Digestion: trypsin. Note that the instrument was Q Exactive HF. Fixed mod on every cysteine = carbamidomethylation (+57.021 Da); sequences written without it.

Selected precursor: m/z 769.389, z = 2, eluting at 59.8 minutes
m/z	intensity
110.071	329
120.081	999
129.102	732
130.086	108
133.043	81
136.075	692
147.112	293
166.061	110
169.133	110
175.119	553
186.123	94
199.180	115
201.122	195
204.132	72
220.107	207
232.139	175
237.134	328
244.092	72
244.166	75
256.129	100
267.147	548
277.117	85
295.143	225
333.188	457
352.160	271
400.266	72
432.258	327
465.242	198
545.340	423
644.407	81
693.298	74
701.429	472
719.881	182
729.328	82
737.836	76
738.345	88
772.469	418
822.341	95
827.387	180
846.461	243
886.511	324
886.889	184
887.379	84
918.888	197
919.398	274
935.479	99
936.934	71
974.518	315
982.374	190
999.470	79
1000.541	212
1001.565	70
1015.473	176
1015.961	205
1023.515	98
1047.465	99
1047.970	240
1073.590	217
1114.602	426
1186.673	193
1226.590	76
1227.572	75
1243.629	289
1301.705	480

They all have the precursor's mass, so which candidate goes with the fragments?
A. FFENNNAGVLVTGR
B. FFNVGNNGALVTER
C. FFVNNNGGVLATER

Choice A, FFENNNAGVLVTGR.

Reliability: 99%
Peak labels: 175.12 -> y_1, 232.14 -> y_2, 333.19 -> y_3, 432.26 -> y_4, 545.34 -> y_5, 644.41 -> y_6, 701.43 -> y_7, 772.47 -> y_8, 886.51 -> y_9, 1000.54 -> y_10, 1114.60 -> y_11, 1243.63 -> y_12, 295.14 -> b_2, 267.15 -> a_2, 201.12 -> internal-VT, 244.09 -> internal-EN, 277.12 -> internal-FE, 120.08 -> immonium F